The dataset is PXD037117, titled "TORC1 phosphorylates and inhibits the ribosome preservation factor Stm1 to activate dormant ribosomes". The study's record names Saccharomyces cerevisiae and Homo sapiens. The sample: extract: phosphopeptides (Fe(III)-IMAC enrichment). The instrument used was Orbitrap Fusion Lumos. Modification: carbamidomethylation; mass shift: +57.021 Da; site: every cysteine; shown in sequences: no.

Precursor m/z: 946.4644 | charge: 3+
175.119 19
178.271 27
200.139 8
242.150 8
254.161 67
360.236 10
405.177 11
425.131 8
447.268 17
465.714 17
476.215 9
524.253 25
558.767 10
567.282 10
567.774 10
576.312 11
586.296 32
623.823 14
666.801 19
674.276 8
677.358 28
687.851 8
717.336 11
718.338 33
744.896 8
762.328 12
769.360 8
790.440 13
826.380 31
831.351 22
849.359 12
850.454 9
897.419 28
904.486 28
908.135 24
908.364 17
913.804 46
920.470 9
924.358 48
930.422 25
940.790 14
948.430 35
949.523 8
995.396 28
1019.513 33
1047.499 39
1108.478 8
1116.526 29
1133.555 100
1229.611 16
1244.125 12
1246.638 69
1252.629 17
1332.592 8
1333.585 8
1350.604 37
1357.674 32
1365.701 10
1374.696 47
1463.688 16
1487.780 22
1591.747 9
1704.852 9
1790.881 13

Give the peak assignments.
175.12: y1 +R
360.24: y3 +GK
447.27: y4 +S
576.31: y5 +E
677.36: y6 +T
790.44: y7 +L
904.49: y8 +N
1019.51: y9 +D
1133.56: y10 +N
567.28: y10++
1246.64: y11 +L
623.82: y11++
1374.70: y12 +Q
687.85: y12++
1487.78: y13 +I
1790.88: y16 +SSE
254.16: b2 +RP
762.33: b6
849.36: b7 +S
948.43: b8 +V
1047.50: b9 +V
524.25: b9++
567.77: b10++ +S
1350.60: b12 +SE
1463.69: b13 +I
1591.75: b14 +Q
1229.61: y11-NH3
1357.67: y12-NH3
831.35: b7-H2O
850.45: b8-H3PO4
930.42: b8-H2O
465.71: b8-H2O++
949.52: b9-H3PO4
1116.53: b10-H2O
558.77: b10-H2O++
1252.63: b12-H3PO4
1332.59: b12-H2O
1333.59: b12-NH3
666.80: b12-H2O++
1365.70: b13-H3PO4
913.80: precursor-H3PO4+++
940.79: precursor-NH3+++
242.15: int(IQ)

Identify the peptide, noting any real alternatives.
RPS[+79.9663]NNLSVVSSEIQLNDNLTESGKR, 99%